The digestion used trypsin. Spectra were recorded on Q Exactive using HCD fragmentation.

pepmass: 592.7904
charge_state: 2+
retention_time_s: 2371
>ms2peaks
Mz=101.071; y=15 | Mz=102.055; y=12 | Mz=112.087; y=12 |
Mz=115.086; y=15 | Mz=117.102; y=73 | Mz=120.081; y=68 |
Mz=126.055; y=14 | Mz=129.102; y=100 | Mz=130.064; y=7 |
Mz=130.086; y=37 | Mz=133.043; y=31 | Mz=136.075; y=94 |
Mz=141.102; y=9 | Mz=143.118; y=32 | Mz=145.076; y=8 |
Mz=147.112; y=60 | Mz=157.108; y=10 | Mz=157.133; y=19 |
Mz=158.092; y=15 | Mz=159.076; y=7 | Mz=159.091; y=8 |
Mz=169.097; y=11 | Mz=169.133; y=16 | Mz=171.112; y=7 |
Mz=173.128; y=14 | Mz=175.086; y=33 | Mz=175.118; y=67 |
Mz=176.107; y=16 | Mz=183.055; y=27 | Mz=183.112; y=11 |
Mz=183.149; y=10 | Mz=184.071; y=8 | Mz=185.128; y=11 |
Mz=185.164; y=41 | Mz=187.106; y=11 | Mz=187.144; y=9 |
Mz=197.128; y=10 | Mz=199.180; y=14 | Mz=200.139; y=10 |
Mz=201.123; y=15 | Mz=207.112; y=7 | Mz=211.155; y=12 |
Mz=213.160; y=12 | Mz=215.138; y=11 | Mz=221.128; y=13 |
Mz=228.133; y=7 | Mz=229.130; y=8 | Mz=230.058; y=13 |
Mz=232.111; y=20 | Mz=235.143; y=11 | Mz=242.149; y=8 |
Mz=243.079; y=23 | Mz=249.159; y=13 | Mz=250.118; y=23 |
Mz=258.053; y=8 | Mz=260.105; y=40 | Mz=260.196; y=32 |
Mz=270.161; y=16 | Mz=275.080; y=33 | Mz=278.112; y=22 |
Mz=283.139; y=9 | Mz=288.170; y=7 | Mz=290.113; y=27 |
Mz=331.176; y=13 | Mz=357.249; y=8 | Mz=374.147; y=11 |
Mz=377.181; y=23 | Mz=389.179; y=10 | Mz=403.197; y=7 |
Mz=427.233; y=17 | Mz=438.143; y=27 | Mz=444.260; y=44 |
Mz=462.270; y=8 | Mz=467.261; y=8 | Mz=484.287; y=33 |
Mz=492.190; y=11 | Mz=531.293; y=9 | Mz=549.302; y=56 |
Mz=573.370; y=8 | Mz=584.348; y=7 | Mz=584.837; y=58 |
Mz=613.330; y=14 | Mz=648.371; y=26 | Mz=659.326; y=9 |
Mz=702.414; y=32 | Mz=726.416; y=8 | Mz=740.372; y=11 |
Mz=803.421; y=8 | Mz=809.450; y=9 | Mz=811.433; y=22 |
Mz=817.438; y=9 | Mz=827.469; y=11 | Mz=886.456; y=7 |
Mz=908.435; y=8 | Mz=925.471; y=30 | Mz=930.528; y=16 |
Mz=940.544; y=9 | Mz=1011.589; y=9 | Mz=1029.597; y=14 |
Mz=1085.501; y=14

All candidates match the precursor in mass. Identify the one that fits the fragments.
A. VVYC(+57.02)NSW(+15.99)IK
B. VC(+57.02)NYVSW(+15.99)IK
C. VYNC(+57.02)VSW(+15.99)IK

It is B, VC(+57.02)NYVSW(+15.99)IK. Matched b and y ion counts: 5 for A, 10 for B and 7 for C.

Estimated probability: 90%
Interpreted peaks: 129.102 = y1-H2O | 130.086 = y1-NH3 | 133.043 = Imm-C(cam) | 136.075 = Imm-Y | 147.112 = y1 | 159.091 = Imm-W | 232.111 = a2 | 260.105 = b2 | 260.196 = y2 | 374.147 = b3 | 377.181 = NYV internal | 389.179 = VSW(+15.99) internal | 403.197 = SW(+15.99)I internal | 438.143 = C(+57.02)NY internal | 444.260 = y3-H2O | 462.270 = y3 | 531.293 = y4-H2O | 549.302 = y4 | 648.371 = y5 | 811.433 = y6 | 925.471 = y7 | 1085.501 = y8